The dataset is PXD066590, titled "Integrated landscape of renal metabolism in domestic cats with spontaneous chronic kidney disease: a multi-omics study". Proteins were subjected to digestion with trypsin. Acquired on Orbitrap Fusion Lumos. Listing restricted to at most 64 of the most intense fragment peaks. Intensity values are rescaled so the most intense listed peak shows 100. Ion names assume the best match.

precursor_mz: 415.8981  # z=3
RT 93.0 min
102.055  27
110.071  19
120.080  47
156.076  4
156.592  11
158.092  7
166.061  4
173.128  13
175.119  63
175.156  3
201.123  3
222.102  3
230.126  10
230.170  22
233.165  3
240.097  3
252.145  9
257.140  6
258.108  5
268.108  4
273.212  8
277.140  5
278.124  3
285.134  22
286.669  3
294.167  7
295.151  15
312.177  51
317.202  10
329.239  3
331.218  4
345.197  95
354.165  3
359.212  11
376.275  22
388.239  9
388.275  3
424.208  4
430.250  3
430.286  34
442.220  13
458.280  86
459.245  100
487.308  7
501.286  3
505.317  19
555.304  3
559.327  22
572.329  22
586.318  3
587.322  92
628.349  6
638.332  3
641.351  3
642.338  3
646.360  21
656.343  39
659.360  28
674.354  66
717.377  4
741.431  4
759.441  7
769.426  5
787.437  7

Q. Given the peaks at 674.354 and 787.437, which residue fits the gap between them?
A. The match is leucine or isoleucine (L/I): gap 113.083, residue mass 113.084.

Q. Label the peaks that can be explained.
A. imm E = 102.055; imm H = 110.071; imm F = 120.080; y2++ = 156.592; y1-NH3 = 158.092; SL-CO internal = 173.128; y1 = 175.119; SL internal = 201.123; y3++ = 230.126; whole tag = 230.170; FH-CO internal = 257.140; FH internal = 285.134; y4++ = 286.669; y2-H2O = 294.167; y2-NH3 = 295.151; y2 = 312.177; a1 = 317.202; b1 = 345.197; a2 = 430.286; y3-NH3 = 442.220; b2 = 458.280; y3 = 459.245; y4-NH3 = 555.304; a3 = 559.327; y4 = 572.329; b3 = 587.322; y5-H2O = 641.351; y5-NH3 = 642.338; a4 = 646.360; b4-H2O = 656.343; y5 = 659.360; b4 = 674.354; a5 = 759.441; b5-H2O = 769.426; b5 = 787.437

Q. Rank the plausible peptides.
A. [TMT6plex]-DLESLFHR
Assignment confidence: 0.99
Not ruled out: none in contention

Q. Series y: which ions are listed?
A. y1, y2, y3, y4 and y5.

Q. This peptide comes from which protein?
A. Lamin B2 (LMNB2, A0ABI7YKX7), residues 163 to 170.

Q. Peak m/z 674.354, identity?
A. At m/z 674.354 the ion is b4, which denotes the first 4 residues (DLES), charge 1+.